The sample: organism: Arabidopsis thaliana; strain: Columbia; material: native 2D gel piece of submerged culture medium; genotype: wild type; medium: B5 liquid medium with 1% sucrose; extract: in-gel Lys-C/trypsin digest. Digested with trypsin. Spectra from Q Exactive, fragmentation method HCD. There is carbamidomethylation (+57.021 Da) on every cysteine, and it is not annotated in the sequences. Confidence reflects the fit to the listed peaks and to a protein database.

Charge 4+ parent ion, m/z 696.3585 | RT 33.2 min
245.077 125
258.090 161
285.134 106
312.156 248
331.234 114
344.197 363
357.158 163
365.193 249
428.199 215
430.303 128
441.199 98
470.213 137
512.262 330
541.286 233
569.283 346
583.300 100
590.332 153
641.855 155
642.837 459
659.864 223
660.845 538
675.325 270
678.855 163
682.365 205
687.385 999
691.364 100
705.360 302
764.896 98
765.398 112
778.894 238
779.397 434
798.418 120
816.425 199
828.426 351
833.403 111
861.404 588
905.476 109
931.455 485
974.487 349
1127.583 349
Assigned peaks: 331.234 y3 +ALK, 430.303 y4 +V, 590.332 y5 +C, 687.385 y6 +P, 344.197 y6²⁺, 816.425 y7 +E, 931.455 y8 +D, 1127.583 y10 +PV, 365.193 b3 +NLH, 512.262 b4 +F, 675.325 b5 +Y, 861.404 b6 +W, 974.487 b7 +I, 705.360 b12²⁺, 778.894 b13²⁺ +F, 828.426 b14²⁺ +V, 798.418 y7-H2O, 245.077 DE internal, 258.090 PC internal, 285.134 HF internal, 312.156 PVD internal, 357.158 PCV internal, 428.199 PCVA internal, 441.199 PVDE internal, 779.397 b13²⁺ 13C
Candidates, best first:
#1 NLHFYWILGAGHFVPVDEPCVALK	99%
Chemical formula: C133H192N32O32S
Theoretical neutral mass: 2781.4101 Da
Share of listed intensity explained: 70%
Bonds covered: 14 of 23
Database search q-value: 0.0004
Precursor neutral mass: 2781.405 Da
Order not shown by the fragments: N1-H3, L8-H12, P15-V16, A22-K24